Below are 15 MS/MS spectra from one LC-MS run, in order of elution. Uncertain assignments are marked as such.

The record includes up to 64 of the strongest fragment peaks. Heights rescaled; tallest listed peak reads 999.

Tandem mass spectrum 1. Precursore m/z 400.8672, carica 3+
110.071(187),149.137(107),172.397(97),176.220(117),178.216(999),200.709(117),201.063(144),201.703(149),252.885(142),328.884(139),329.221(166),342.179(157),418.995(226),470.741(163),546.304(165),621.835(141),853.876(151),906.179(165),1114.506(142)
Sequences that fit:
1. NQQFHK[+114.0429]ER (high)
Annotated peaks: 110.071 immonium H | 342.179 y4++ | 470.741 y6-H2O++ | 546.304 y3+

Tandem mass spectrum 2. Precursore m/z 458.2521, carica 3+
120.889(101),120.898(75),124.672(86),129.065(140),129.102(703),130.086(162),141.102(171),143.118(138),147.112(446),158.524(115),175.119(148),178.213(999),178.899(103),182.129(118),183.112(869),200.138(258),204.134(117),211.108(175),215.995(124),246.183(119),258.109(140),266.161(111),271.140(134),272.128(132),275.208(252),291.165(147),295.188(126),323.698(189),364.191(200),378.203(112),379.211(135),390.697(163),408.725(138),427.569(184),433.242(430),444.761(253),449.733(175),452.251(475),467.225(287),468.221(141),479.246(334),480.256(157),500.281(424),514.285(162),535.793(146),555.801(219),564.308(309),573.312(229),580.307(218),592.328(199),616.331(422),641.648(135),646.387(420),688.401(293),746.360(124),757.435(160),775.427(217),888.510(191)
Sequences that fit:
1. QVEQLEK[+114.0429]EKK (moderate)
2. QVEQLEKEK[+114.0429]K (very low)
Too few site-determining ions to place the modification firmly.
Annotated peaks, taking the likeliest candidate: 129.102 y1-H2O+ | 130.086 y1-NH3+ | 147.112 y1+ | 200.138 a2+ | 211.108 b2-NH3+ | 275.208 y2+ | 323.698 y4++ | 379.211 y5-H2O++ | 444.761 y6++ | 452.251 prec-H2O+++ | 467.225 b4-H2O+ | 500.281 y7-NH3++ | 564.308 y8-H2O++ | 573.312 y8++ | 580.307 b5-H2O+ | 646.387 y4+ | 775.427 y5+ | 888.510 y6+

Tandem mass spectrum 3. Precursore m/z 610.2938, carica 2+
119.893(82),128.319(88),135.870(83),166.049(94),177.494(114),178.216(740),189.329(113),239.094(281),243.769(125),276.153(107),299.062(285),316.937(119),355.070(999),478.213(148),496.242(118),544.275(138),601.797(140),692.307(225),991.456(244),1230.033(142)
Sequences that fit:
1. EVGK[+114.0429]DVSDEK (high)
Annotated peaks: 276.153 y2+ | 478.213 y4+ | 496.242 y8++ | 692.307 y6+ | 991.456 y8+

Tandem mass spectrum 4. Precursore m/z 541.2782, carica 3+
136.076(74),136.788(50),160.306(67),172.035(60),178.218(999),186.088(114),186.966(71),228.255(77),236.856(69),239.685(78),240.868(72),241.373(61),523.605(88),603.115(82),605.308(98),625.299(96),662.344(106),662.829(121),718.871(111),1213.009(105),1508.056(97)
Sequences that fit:
1. GQLNKEFTGK[+114.0429]EEK (very low)
2. GQLNK[+114.0429]EFTGKEEK (very low)
3. GQLNKEFTGKEEK[+114.0429] (very low)
Too few site-determining ions to place the modification firmly.
Annotated peaks, taking the likeliest candidate: 186.088 b2+ | 605.308 y9++ | 718.871 y11++

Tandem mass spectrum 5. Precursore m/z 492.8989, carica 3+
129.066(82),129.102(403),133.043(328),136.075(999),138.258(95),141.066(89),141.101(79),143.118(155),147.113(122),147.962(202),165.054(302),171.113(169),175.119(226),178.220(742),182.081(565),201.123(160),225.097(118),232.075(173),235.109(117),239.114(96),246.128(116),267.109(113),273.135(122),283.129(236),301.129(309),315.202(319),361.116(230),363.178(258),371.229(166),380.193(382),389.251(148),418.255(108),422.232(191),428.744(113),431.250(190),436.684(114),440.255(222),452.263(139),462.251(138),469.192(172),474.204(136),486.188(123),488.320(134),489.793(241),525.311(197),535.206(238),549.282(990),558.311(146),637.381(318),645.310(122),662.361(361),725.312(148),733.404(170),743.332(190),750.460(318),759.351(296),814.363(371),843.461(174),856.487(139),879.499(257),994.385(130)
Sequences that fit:
1. AC[+57.0215]ELC[+57.0215]PEEVK[+114.0429]K (high)
Annotated peaks: 129.102 y1-H2O+ | 133.043 immonium C(cam) | 147.113 y1+ | 232.075 b2+ | 361.116 b3+ | 389.251 y2+ | 422.232 y6++ | 474.204 b4+ | 488.320 y3+ | 843.461 y6+
Looks chimeric with: KLENC[+57.0215]NYAVELGKHPAK (4+, m/z 493.51): 315.202 y3+ | 371.229 b3+ | 452.263 y4+ | 637.381 y6+ | 750.460 y7+ | 759.351 b6+

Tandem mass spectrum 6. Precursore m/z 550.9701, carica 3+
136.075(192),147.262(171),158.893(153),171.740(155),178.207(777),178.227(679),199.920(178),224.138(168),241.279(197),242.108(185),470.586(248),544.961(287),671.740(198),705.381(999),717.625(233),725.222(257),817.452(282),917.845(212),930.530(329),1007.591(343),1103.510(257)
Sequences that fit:
1. QLPSSHALEAK[+114.0429]LSR (low)
Annotated peaks: 224.138 b2-H2O+ | 470.586 y12+++ | 544.961 prec-H2O+++ | 705.381 y12++ | 817.452 y6+ | 930.530 y7+

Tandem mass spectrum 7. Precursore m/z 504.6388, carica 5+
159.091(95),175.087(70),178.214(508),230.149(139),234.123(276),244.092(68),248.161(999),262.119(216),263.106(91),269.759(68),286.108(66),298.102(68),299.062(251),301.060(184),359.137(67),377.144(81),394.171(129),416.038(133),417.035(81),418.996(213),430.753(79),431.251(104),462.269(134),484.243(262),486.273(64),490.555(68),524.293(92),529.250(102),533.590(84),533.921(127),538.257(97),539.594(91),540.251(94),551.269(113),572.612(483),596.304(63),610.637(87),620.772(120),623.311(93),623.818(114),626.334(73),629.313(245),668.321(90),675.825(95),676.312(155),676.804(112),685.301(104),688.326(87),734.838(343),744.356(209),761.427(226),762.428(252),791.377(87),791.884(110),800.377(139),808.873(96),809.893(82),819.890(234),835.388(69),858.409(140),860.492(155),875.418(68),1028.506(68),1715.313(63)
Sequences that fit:
1. NFDQEGLVEHC[+57.0215]K[+114.0429]LFHSTDTK (very high)
Annotated peaks: 230.149 y2-H2O+ | 234.123 a2+ | 248.161 y2+ | 262.119 b2+ | 359.137 b3-H2O+ | 377.144 b3+ | 539.594 y12+++ | 551.269 y5+ | 572.612 y13+++ | 629.313 y15+++ | 675.825 y10++ | 688.326 y6+ | 744.356 y11++ | 800.377 y12-NH3++ | 808.873 y12++ | 835.388 y7+ | 858.409 y13++

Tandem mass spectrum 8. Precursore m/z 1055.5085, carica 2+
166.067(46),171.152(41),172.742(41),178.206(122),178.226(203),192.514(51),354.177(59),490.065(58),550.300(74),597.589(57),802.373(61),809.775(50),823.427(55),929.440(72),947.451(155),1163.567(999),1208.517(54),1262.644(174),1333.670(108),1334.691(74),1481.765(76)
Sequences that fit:
1. EK[+114.0429]EEFAVPENSSVQQFK (high)
Annotated peaks: 354.177 b2-H2O+ | 550.300 y4+ | 823.427 y7+ | 929.440 b7-H2O+ | 947.451 b7+ | 1163.567 y10+ | 1262.644 y11+ | 1333.670 y12+

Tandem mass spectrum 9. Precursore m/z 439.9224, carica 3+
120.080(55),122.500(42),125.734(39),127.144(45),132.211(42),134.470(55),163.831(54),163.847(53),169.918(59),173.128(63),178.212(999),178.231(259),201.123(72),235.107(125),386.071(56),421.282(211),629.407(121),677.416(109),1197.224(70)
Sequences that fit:
1. DFVDLVLVK[+114.0429]R (low)
Annotated peaks: 120.080 immonium F | 235.107 a2+ | 421.282 y6++ | 629.407 y4+

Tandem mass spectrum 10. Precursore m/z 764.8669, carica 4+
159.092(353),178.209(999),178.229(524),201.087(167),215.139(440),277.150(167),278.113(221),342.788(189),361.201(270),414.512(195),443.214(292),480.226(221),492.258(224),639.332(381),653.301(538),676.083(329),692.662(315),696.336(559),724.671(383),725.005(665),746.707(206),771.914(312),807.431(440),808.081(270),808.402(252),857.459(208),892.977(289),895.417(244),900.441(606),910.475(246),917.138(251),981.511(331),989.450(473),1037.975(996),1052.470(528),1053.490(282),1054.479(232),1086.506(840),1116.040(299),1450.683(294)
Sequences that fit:
1. ELAEITLDPPPNC[+57.0215]SAGPK[+114.0429]GDNIYEWR (high)
Annotated peaks: 159.092 immonium W | 201.087 AE internal | 215.139 a2+ | 361.201 y2+ | 443.214 b4+ | 639.332 b6-H2O+ | 653.301 y4+ | 696.336 y10++ | 724.671 y18+++ | 725.005 y18+++ iso1 | 989.450 y16++ | 1037.975 y17++ | 1052.470 y8+ | 1086.506 y18++ | 1450.683 b13+

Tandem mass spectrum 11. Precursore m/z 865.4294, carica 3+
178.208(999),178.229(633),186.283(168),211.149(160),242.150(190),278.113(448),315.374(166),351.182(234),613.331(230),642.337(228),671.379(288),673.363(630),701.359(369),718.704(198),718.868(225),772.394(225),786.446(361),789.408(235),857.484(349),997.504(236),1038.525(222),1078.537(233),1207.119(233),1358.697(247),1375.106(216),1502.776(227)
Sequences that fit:
1. YNLQMLEAEGSMK[+114.0429]QALGELQAR (high)
Annotated peaks: 242.150 ALG internal | 278.113 b2+ | 673.363 y6+ | 786.446 y7+ | 857.484 y8+ | 1502.776 y13+

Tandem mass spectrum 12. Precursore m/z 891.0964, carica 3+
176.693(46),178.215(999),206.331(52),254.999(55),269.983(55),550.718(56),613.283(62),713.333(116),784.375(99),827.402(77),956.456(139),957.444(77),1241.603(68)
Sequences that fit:
1. EK[+114.0429]QPMVPESLADYITAAYVEM[+15.9949]R (low)
Annotated peaks: 613.283 PESLAD internal | 713.333 y5+ | 784.375 y6+ | 827.402 b6+ | 956.456 y8+

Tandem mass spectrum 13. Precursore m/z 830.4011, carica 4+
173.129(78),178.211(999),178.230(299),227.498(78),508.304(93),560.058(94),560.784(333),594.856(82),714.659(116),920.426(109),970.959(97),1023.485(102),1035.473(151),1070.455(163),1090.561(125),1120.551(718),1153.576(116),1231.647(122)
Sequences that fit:
1. EIFFHYSEFK[+114.0429]GDLETLQPGDDVEFTIK (low)
Annotated peaks: 508.304 y4+ | 560.784 y10++ | 920.426 b14-NH3++ | 1023.485 y9+ | 1035.473 b8-H2O+ | 1120.551 y10+

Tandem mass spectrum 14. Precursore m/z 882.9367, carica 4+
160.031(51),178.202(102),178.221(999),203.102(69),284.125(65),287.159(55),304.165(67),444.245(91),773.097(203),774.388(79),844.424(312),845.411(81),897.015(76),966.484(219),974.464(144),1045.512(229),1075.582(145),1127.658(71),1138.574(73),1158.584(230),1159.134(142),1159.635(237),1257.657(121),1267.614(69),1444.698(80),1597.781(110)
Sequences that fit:
1. TTQLIEMLHADMNVPFPEGFVIANDVDNK[+114.0429]R (high)
Annotated peaks: 203.102 b2+ | 284.125 PEG internal | 304.165 GFV internal | 444.245 b4+ | 844.424 y14++ | 966.484 y16++ | 974.464 y7+ | 1045.512 y8+ | 1158.584 y9+ | 1257.657 y10+ | 1597.781 b14+

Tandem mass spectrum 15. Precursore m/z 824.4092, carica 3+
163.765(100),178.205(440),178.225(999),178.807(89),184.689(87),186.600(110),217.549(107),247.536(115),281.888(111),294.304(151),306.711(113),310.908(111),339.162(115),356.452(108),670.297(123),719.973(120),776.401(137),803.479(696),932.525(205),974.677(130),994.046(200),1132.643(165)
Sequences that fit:
1. SGK[+114.0429]M[+15.9949]SLIDDDFSLEPLISAFR (low)
Annotated peaks: 670.297 b11++ | 803.479 y7+ | 932.525 y8+ | 1132.643 y10+

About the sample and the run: Sample organism: Homo sapiens. Conditions of this sample: strain: HEK293T; material: cells; genotype: mysterin wild type overexpression; extract: K-ε-GG ubiquitin remnant peptide enrichment. For digestion, trypsin was used. MS instrument: Orbitrap Fusion Lumos | fragmentation: HCD.